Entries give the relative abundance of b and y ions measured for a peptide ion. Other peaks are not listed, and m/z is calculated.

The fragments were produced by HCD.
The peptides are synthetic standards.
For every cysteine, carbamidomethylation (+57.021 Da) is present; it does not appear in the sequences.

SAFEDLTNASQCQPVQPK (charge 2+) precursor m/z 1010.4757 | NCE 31
147.113: 8 = y1 / 159.076: 5 = b2 / 244.166: 100 = y2 / 306.145: 18 = b3 / 372.224: 18 = y3
435.187: 9 = b4 / 471.293: 3 = y4 / 550.214: 16 = b5 / 568.345: 84 = y5 / 663.298: 8 = b6
696.404: 6 = y6 / 764.346: 6 = b7 / 856.435: 23 = y7 / 878.389: 3 = b8 / 949.426: 14 = b9
984.493: 13 = y8 / 1071.525: 52 = y9 / 1142.562: 26 = y10 / 1256.605: 37 = y11 / 1324.547: 3 = b12
1357.653: 41 = y12 / 1470.737: 8 = y13 / 1585.764: 8 = y14

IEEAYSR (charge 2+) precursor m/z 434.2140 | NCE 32
175.119: 29 = y1 / 243.134: 17 = b2 / 262.151: 5 = y2 / 496.251: 34 = y4 / 625.294: 100 = y5
754.337: 91 = y6

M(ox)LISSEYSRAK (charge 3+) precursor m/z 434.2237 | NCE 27
147.113: 6 = y1 / 231.145: 4 = y4++ / 261.127: 19 = b2 / 312.677: 21 = y5++ / 374.211: 16 = b3
374.251: 2 = y3 / 377.198: 9 = y6++ / 420.714: 32 = y7++ / 461.283: 38 = y4 / 464.230: 100 = y8++
520.772: 86 = y9++ / 577.314: 20 = y10++ / 624.346: 47 = y5 / 753.389: 14 = y6 / 840.421: 20 = y7
927.453: 27 = y8